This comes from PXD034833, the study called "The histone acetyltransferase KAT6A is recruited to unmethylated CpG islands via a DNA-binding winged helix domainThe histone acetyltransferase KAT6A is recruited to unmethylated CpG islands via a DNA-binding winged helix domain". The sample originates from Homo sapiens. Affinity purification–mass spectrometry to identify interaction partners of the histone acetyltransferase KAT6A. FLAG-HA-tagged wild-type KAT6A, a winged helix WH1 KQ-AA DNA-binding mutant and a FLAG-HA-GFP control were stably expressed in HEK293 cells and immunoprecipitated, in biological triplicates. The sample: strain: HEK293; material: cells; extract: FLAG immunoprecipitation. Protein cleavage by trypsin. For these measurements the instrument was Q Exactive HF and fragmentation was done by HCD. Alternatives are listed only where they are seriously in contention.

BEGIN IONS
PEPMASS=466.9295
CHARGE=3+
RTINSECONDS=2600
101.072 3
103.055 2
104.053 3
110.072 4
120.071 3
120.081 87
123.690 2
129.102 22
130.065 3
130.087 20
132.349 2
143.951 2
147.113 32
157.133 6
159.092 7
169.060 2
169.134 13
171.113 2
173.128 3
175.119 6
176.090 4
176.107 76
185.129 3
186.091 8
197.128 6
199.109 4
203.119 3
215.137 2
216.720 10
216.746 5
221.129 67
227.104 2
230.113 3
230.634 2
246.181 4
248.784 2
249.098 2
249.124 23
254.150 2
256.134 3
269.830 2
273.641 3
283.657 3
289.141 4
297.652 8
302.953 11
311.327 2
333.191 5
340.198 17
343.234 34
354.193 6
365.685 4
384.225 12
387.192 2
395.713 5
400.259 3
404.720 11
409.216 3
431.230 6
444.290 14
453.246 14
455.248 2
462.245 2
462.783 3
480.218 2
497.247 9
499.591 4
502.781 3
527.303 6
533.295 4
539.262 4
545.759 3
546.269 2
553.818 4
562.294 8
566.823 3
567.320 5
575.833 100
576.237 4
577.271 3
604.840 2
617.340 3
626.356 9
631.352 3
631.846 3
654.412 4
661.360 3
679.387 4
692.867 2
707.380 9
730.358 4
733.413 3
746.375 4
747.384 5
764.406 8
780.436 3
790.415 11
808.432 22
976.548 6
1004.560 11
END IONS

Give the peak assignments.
{"147.11": "y1", "246.18": "y2", "343.23": "y3", "654.41": "y6", "462.78": "y8^2+", "527.30": "y9^2+", "575.83": "y10^2+", "384.23": "y10^3+", "626.36": "y11^2+", "249.12": "b2", "129.10": "y1-18", "130.09": "y1-17", "566.82": "y10-18^2+", "567.32": "y10-17^2+", "221.13": "a2", "169.13": "internal PV-28", "171.11": "internal TP-28", "197.13": "internal PV", "199.11": "internal TP", "215.14": "internal IT", "227.10": "internal PE", "497.25": "internal PERN", "707.38": "internal PERNPI", "120.08": "imm(F)"}

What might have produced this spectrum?
FTPERNPITPVK (99%)